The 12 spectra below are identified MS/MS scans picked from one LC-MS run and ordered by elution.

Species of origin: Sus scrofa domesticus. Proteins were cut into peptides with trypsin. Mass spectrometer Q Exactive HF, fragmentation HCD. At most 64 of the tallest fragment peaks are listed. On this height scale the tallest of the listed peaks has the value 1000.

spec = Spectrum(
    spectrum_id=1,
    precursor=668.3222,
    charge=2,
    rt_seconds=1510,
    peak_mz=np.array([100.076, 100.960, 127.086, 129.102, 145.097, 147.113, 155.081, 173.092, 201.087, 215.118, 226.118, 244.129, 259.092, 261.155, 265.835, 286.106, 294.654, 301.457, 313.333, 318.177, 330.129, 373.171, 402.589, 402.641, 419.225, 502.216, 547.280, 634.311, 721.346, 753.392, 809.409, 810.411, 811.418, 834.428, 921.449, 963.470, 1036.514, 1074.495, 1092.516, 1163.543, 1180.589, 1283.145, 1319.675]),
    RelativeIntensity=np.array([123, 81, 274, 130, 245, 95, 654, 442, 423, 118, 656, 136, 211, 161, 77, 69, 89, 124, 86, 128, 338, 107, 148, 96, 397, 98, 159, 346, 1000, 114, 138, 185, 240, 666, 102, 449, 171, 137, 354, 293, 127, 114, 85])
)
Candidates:
1. ATAEEISSQTGNK	secure, 99%
Modifications: none
Share of listed intensity explained: 75%
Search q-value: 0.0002
What each peak is:
- y7, 721.346
- y8, 834.428
- b3-H2O, 226.118
- b2-H2O, 155.081
- y9, 963.470
- b2, 173.092
- AE internal, 201.087
- y4, 419.225
- y10, 1092.516
- y6, 634.311
- AEE internal, 330.129
- y11, 1163.543
- a2, 145.097
- EE internal, 259.092
- y2, 261.155
- y5, 547.280
- y10-H2O, 1074.495
- b3, 244.129
- y1-H2O, 129.102
- y3, 318.177
- b4, 373.171
- b5, 502.216
- y1, 147.113

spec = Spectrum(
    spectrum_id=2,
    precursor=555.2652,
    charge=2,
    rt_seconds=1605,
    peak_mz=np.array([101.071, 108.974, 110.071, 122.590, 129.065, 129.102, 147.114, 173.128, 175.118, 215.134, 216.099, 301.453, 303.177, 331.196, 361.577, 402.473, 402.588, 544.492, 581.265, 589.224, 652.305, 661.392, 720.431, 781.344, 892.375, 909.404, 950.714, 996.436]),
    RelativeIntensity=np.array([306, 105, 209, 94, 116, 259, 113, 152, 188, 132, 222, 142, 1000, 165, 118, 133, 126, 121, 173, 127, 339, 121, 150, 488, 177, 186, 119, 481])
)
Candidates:
1. ISQEAYDQR	secure, 99%
Modifications: none
Share of listed intensity explained: 61%
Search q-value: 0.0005
From protein: Tubulin-folding cofactor B (TBCB, Q8HXL4)
Organism: Sus scrofa
What each peak is:
- y2, 303.177
- y6, 781.344
- y8, 996.436
- y5, 652.305
- Q immonium, 101.071
- SQ internal, 216.099
- y1, 175.118
- y7, 909.404
- y7-NH3, 892.375
- y4, 581.265
- a2, 173.128

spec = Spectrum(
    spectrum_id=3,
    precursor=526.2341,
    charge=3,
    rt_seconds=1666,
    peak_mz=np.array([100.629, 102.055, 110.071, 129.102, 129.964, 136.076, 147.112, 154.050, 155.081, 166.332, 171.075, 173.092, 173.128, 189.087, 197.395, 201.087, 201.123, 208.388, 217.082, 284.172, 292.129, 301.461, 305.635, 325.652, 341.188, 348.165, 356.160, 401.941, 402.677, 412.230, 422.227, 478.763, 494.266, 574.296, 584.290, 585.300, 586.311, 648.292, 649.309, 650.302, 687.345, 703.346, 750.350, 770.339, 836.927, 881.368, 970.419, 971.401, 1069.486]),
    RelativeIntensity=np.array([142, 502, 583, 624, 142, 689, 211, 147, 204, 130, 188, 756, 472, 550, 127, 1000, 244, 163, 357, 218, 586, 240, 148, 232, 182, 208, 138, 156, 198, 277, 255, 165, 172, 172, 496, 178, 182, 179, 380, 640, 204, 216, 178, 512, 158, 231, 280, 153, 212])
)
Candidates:
1. SEYQVAEGEGDAGHK	secure, 99%
Modifications: none
Share of listed intensity explained: 38%
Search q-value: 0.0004
What each peak is:
- Y immonium, 136.076
- y1-H2O, 129.102
- H immonium, 110.071
- a2, 189.087
- y8, 770.339
- E immonium, 102.055
- b2, 217.082
- y10, 970.419
- y4, 412.230
- y9-H2O, 881.368
- y2, 284.172
- y11, 1069.486
- y1, 147.112
- y7-H2O++, 348.165
- y3, 341.188

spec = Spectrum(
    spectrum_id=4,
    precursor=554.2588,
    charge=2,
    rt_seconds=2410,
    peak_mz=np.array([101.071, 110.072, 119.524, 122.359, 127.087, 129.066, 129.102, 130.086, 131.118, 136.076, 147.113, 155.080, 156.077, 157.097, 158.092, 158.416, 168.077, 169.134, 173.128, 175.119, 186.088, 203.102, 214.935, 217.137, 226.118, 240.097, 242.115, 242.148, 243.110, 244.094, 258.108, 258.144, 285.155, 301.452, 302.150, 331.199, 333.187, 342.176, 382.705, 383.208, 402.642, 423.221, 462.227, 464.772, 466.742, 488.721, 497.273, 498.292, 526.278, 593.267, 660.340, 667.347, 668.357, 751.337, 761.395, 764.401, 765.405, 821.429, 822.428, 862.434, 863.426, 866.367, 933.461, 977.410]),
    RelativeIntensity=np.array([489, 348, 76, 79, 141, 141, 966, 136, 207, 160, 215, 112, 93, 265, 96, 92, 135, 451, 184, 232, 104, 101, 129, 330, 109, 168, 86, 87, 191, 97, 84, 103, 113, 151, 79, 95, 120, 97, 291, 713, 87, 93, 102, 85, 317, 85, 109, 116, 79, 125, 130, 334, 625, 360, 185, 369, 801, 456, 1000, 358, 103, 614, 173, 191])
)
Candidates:
1. LQDSAMEASR	probable, 90%
Modifications: none
Share of listed intensity explained: 15%
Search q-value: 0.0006
From protein: Double-strand-break repair protein rad21-like protein (RAD21, A0A0B8S022)
Organism: Sus scrofa
What each peak is:
- y8, 866.367
- Q immonium, 101.071
- y7, 751.337
- y1, 175.119
- y5, 593.267
- y3, 333.187
- y4, 462.227
- y1-NH3, 158.092
- b2, 242.148

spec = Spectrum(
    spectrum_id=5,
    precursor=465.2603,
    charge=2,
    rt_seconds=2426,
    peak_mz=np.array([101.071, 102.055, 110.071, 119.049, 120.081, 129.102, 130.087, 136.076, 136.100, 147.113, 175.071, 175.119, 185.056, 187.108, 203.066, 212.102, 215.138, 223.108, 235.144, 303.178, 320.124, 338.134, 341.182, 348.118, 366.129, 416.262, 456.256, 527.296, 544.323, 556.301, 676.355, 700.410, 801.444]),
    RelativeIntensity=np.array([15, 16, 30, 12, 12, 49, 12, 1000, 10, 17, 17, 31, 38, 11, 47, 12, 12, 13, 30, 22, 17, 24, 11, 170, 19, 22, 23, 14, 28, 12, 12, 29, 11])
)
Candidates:
1. QTGVQIAGR	probable, 90%
Modifications: none
Share of listed intensity explained: 11%
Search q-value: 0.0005
What each peak is:
- y1, 175.119
- y7, 700.410
- y5, 544.323
- prec-H2O++, 456.256
- y4, 416.262
- y3, 303.178
- a1, 101.071
- y5-NH3, 527.296
- b2-H2O, 212.102

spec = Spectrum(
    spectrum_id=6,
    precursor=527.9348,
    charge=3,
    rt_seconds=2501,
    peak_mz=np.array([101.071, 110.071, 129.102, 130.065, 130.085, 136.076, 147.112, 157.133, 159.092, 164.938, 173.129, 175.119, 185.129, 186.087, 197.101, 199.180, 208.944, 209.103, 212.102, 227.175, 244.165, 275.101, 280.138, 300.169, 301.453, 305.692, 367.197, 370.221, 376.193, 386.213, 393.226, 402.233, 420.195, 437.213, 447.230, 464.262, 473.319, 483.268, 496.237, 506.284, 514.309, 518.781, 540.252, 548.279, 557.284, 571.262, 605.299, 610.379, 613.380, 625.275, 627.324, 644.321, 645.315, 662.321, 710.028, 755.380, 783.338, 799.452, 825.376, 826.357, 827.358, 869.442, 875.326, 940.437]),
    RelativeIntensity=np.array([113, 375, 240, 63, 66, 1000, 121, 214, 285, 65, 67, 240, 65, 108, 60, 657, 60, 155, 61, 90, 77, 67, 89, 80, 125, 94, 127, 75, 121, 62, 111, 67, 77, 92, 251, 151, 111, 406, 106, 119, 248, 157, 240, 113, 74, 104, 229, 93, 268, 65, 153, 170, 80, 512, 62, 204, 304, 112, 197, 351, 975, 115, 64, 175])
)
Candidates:
1. GRGPGDQDWVNRPK	probable, 90%
Modifications: none
Share of listed intensity explained: 18%
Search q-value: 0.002
What each peak is:
- b8, 783.338
- W immonium, 159.092
- y5, 613.380
- y4, 514.309
- b6, 540.252
- y1-H2O, 129.102
- y1, 147.112
- Q immonium, 101.071
- y6, 799.452
- y2, 244.165
- y1-NH3, 130.085
- b2-NH3, 197.101
Probably mixed in: AIAHAYQYGGTANSR, charge 3, m/z 527.26; its peaks: y1 175.119, b2 185.129, y3 376.193, b4 393.226, y4 447.230, b5 464.262, y5 548.279, y6 605.299, b6 627.324, y7 662.321, b7 755.380

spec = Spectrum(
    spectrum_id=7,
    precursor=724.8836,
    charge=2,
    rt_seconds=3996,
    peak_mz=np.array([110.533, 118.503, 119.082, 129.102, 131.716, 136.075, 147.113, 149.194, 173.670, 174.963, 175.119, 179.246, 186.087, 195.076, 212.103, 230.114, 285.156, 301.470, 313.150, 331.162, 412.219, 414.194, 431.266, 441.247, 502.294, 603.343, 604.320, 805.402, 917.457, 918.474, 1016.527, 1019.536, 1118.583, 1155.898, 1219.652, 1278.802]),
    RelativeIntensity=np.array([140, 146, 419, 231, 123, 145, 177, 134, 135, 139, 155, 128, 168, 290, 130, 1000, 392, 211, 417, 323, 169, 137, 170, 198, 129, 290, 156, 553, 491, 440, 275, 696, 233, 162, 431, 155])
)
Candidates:
1. TQTVTLSDTANAVK	secure, 99%
Modifications: none
Share of listed intensity explained: 61%
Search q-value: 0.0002
What each peak is:
- b2, 230.114
- y10, 1019.536
- y8, 805.402
- y9, 918.474
- y12, 1219.652
- b3-H2O, 313.150
- NAV internal, 285.156
- b3, 331.162
- y6, 603.343
- y11, 1118.583
- y1-H2O, 129.102
- y1, 147.113
- y4, 431.266
- b4-H2O, 412.219
- AN internal, 186.087
- b2-H2O, 212.103
- y5, 502.294

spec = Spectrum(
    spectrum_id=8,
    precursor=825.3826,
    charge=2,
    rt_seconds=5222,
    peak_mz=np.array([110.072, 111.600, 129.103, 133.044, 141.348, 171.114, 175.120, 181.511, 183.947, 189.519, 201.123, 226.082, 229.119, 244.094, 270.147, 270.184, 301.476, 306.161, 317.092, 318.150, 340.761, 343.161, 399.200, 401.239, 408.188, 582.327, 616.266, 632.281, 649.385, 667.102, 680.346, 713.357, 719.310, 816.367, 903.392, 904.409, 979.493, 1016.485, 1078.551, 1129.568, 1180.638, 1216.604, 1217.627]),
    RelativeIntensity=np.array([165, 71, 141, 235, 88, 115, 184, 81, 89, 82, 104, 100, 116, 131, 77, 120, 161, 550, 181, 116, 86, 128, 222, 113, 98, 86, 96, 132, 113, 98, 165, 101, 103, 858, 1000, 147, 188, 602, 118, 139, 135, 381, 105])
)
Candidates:
1. SSC[+57.0215]VSLLSPSPGGDMR	secure, 99%
Modifications: carbamidomethylation on C3
Share of listed intensity explained: 58%
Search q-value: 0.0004
What each peak is:
- y9, 903.392
- y8, 816.367
- y10, 1016.485
- y2, 306.161
- y12, 1216.604
- C(cam) immonium, 133.044
- y1, 175.120
- b3-H2O, 317.092
- y11, 1129.568
- y6, 632.281
- SLLS internal, 401.239
- SL internal, 201.123
- y7, 719.310
- b6-H2O, 616.266

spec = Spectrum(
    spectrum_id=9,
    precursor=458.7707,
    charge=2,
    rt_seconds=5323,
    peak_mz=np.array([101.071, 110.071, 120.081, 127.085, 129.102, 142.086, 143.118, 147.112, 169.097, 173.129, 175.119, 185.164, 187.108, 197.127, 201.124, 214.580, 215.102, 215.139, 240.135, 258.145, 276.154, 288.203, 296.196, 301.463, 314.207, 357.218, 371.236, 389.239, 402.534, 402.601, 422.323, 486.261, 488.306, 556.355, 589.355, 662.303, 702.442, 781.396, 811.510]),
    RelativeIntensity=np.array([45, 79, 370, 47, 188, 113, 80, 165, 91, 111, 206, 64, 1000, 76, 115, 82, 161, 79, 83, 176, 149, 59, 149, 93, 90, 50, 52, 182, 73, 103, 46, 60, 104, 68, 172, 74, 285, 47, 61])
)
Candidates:
1. DVLTVIEK	secure, 99%
Modifications: none
Share of listed intensity explained: 61%
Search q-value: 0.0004
From protein: Alpha-fetoprotein (AFP, Q8MJ76)
Organism: Sus scrofa
What each peak is:
- a2, 187.108
- y6, 702.442
- y1-H2O, 129.102
- y3, 389.239
- y2-H2O, 258.145
- y5, 589.355
- y1, 147.112
- b2, 215.102
- VLT-H2O internal, 296.196
- y2, 276.154
- TV internal, 201.124
- TV-CO internal, 173.129
- y4, 488.306
- VLT internal, 314.207
- LT internal, 215.139
- LT-H2O internal, 197.127

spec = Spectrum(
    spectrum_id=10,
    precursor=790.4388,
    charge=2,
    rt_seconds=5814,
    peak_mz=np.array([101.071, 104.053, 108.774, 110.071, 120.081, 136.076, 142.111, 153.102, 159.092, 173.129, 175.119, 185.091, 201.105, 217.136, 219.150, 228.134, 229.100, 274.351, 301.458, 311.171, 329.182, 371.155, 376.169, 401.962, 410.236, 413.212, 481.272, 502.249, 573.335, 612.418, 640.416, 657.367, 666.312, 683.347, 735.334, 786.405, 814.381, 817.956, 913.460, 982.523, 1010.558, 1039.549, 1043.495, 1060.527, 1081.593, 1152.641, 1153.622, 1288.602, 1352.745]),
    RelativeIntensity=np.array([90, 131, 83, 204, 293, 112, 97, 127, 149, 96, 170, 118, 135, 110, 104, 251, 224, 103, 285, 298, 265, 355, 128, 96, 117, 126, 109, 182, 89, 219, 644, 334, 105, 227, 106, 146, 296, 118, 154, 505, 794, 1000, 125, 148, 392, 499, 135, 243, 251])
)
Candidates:
1. VQTVLGPVEPSQLGR	probable, 90%
Modifications: none
Share of listed intensity explained: 35%
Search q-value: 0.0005
What each peak is:
- y10, 1039.549
- y9, 982.523
- y11, 1152.641
- y6, 657.367
- b3-H2O, 311.171
- b3, 329.182
- b2, 228.134
- y13, 1352.745
- y1, 175.119
- y7, 786.405
- b4-H2O, 410.236
- Q immonium, 101.071

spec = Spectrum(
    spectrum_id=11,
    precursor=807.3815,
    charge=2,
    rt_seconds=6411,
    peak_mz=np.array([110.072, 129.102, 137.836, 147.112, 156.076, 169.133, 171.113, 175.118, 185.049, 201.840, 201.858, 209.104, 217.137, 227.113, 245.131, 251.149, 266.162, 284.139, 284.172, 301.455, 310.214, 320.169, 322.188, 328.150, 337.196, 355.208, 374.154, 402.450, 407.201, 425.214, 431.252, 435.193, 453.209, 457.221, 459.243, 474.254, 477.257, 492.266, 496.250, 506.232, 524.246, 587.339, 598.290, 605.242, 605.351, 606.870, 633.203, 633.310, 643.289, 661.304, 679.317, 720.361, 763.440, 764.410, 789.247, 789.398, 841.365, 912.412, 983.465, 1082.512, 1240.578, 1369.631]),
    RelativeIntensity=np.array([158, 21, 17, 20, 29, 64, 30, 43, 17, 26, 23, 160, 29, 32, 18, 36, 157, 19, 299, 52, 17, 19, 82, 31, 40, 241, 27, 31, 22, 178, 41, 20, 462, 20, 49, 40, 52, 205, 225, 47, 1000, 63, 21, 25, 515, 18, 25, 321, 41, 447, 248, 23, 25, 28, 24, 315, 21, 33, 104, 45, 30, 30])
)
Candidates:
1. LMEGTVAAQDEFFR	probable, 90%
Modifications: none
Share of listed intensity explained: 7%
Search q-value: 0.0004
What each peak is:
- y8, 983.465
- y2, 322.188
- y9, 1082.512
- y1, 175.118
- y7, 912.412
- y12, 1369.631
- y11, 1240.578
- a2, 217.137
- y4, 598.290
- b2, 245.131

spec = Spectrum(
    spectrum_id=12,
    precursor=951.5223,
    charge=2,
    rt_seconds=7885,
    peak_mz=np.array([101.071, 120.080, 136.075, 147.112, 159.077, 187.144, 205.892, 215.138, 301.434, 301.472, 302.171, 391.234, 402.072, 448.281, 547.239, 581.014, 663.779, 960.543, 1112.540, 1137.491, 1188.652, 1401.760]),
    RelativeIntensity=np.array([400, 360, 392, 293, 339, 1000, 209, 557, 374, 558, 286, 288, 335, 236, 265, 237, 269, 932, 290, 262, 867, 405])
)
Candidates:
1. TISAQNVDILQNTLMIK	probable, 90%
Modifications: none
Share of listed intensity explained: 59%
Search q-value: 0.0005
What each peak is:
- a2, 187.144
- y8, 960.543
- y10, 1188.652
- b2, 215.138
- y12, 1401.760
- Q immonium, 101.071
- SA internal, 159.077
- y1, 147.112
- y3, 391.234
- b3, 302.171